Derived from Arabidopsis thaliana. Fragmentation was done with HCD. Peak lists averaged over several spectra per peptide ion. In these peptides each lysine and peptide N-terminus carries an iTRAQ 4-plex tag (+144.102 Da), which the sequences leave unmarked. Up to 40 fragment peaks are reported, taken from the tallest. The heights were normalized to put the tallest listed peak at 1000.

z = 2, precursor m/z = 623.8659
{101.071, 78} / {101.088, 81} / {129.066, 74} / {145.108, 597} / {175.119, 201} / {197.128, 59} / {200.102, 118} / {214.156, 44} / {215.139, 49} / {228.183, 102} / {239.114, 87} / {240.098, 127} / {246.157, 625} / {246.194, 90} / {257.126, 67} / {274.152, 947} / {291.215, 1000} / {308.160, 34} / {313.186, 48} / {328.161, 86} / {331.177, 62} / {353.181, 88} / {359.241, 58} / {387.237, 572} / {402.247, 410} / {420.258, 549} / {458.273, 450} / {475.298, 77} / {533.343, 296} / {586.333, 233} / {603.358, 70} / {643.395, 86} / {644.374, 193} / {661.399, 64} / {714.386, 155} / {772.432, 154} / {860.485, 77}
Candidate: ELAQQIEK
P(correct): 99%
Elemental formula: C49[13C]6H95N13[15N]2O17
Calculated mass: 1245.7172 Da
Cleavages seen: 7 of 7
Order not shown by the fragments: none
Annotation: 291.215 is y1 | 274.152 is b1 | 246.157 is a1 | 145.108 is cleaved tag | 387.237 is b2 | 420.258 is y2 | 458.273 is b3 | 402.247 is y2-18 | 533.343 is y3 | 586.333 is b4 | 644.374 is y4-17 | 714.386 is b5 | 772.432 is y5-17 | 200.102 is internal AQ | 328.161 is internal AQQ | 643.395 is y4-18 | 101.071 is Imm-Q | 257.126 is internal QQ | 661.399 is y4 | 359.241 is a2 | 313.186 is internal LAQ